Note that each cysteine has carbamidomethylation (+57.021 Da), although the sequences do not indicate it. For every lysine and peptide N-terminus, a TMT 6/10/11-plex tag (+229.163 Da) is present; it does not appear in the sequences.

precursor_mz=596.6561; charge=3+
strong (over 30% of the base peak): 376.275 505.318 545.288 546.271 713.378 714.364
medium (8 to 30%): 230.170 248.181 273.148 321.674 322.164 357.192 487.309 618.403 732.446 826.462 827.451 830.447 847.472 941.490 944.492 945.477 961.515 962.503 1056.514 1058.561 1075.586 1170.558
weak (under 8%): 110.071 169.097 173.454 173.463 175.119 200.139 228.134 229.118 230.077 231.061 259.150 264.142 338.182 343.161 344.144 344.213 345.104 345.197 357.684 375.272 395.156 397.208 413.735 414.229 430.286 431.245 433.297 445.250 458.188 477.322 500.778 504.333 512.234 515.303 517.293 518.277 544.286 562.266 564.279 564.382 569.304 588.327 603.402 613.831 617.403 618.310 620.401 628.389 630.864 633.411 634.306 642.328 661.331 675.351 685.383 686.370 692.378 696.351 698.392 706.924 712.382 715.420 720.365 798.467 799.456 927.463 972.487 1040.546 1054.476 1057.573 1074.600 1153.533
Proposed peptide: NSNPALN(deam)DNLEK
How sure: high
Modified residues: deamidation on N7
Formula: C70[13C]8H128N18[15N]2O27
Calculated monoisotopic mass: 1786.9467 Da
Error: -0.1 ppm
Explained intensity: 66%
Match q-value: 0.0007
Protein match: Chloride intracellular channel protein 1 (CLIC1, O00299)
Residues: 120-131
Protein's organism: Homo sapiens
Neutral mass: 1786.946 Da
Peak labels:
ion	m/z
y(1)	376.275
y(2)	505.318
y(3)	618.403
y(4)	732.446
y(5)	847.472
y(6)	962.503
y(7)	1075.586
b(1)	344.213
b(2)	431.245
b(3)	545.288
b(5)	713.378
b(6)	826.462
b(7)	941.490
b(8)	1056.514
b(9)	1170.558
y(2)-H2O	487.309
y(4)-NH3	715.420
y(5)-NH3	830.447
y(6)-H2O	944.492
y(6)-NH3	945.477
y(7)-H2O	1057.573
y(7)-NH3	1058.561
y(9)-NH3++	613.831
y(11)-NH3++	714.364
b(5)-NH3	696.351
b(9)-NH3	1153.533
a(3)	517.293
a(5)	685.383
a(6)	798.467
int. PA	169.097
int. NL-CO	200.139
int. NL	228.134
int. LN(deam)	229.118
int. DN	230.077
int. N(deam)D	231.061
int. DNL	343.161
int. LN(deam)D	344.144
int. N(deam)DN	345.104
int. PALN(deam)	397.208
int. LN(deam)DN	458.188
int. PALN(deam)D	512.234
intact tag	230.170

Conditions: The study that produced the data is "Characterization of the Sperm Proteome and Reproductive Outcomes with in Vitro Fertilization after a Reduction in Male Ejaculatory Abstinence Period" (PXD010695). The sample was prepared from Homo sapiens. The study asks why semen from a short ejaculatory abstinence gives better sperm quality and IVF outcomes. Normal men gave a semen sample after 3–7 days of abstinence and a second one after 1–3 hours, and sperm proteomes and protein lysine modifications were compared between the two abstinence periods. The sample: material: sperm from semen; clinical group: normal. Digestion protease: trypsin. Fragment spectra were generated by HCD and measured on Orbitrap Fusion.